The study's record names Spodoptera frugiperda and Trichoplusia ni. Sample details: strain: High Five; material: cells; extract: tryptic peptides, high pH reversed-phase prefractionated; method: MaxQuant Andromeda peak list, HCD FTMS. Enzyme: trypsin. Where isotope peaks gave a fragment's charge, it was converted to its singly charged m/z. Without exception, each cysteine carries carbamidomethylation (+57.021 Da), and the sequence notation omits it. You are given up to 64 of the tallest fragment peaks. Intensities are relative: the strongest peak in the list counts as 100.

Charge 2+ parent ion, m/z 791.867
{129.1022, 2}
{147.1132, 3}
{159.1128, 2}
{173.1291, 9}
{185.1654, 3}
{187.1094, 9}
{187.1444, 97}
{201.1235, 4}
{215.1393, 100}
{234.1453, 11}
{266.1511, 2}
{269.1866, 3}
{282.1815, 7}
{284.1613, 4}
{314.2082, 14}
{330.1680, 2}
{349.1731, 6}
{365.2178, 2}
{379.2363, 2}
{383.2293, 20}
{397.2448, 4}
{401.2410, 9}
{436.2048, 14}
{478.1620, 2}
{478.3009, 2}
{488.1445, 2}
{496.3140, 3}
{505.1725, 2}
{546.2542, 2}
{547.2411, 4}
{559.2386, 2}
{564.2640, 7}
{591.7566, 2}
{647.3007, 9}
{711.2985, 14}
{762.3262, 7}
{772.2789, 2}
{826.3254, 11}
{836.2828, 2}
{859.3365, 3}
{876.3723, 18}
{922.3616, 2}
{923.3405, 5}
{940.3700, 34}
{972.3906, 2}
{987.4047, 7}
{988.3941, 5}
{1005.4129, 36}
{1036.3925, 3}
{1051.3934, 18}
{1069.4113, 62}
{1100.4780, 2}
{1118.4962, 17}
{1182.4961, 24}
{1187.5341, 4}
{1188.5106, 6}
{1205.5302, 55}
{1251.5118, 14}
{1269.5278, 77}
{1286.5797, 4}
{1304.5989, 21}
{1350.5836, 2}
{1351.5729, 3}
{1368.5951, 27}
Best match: TLVSIENDM[Oxidation]QSDSK - 0.99
Molecular formula: C63H107N17O28S
Calculated mass: 1581.7192 Da
Matched intensity: 92%
Cleavages seen: 12 of 13
Taxon: Trichoplusia ni
Order taken from the database: T1-L2
What each peak is: 129.1022 is y1-H2O | 147.1132 is y1 | 159.1128 is int VS-CO | 173.1291 is int SI-CO | 187.1094 is int VS | 187.1444 is a2 | 201.1235 is int SI | 215.1393 is b2 | 234.1453 is y2 | 314.2082 is b3 | 330.1680 is int SIE | 349.1731 is y3 | 383.2293 is b4-H2O | 401.2410 is b4 | 436.2048 is y4 | 478.1620 is int DM[Oxidation]QS | 496.3140 is b5-H2O | 505.1725 is int NDM[Oxidation]Q | 546.2542 is y5-H2O | 547.2411 is y5-NH3 | 564.2640 is y5 | 591.7566 is y10++ | 647.3007 is y6-CH4SO | 711.2985 is y6 | 762.3262 is y7-CH4SO | 826.3254 is y7 | 876.3723 is y8-CH4SO | 922.3616 is y8-H2O | 923.3405 is y8-NH3 | 940.3700 is y8 | 1005.4129 is y9-CH4SO | 1051.3934 is y9-H2O | 1069.4113 is y9 | 1118.4962 is y10-CH4SO | 1182.4961 is y10 | 1205.5302 is y11-CH4SO | 1251.5118 is y11-H2O | 1269.5278 is y11 | 1304.5989 is y12-CH4SO | 1350.5836 is y12-H2O | 1351.5729 is y12-NH3 | 1368.5951 is y12